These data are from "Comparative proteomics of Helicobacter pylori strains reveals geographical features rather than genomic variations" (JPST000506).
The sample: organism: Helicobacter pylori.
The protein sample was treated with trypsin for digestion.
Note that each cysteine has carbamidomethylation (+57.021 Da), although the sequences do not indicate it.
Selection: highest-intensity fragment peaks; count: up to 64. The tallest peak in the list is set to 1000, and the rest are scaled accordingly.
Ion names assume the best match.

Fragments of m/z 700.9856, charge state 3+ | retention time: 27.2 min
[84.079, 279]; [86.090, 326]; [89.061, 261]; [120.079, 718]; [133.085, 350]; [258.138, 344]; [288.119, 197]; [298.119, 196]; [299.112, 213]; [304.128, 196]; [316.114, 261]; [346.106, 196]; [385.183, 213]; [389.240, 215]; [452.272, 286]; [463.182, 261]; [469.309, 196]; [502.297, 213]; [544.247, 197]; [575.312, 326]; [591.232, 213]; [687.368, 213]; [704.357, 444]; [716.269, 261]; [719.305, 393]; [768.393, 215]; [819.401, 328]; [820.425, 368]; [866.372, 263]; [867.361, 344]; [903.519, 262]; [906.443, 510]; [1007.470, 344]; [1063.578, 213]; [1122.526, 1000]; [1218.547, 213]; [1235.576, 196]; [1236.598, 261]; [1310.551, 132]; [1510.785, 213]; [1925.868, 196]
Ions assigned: y3 +IEK (389.240); y4 +W (575.312); y5 +E (704.357); y6 +D (819.401); y8 +TS (1007.470); y10 +LD (1235.576); b3 +N[+0.9840]AE (316.114); b4 +F (463.182); b5 +Q (591.232); b6 +Q (719.305); b7 +F (866.372); y10-NH3 (1218.547); a3 (288.119); imm K-NH3 (84.079); imm F (120.079)
Possible peptides:
  N[+0.9840]AEFQQFLDTSDEWIEK 95%
Mods: deamidation on N1 | Elemental formula: C94H133N21O34 | Cleavages seen: 10 of 16 | Protein: Beta-ketoacyl-[acyl-carrier-protein] synthase III (fabH, O24994) | Position in protein: 21-37 | Measured neutral mass: 2099.935 Da | Order not fixed by the main ion series: N1-E3, L8-D9, T10-S11, I15-K17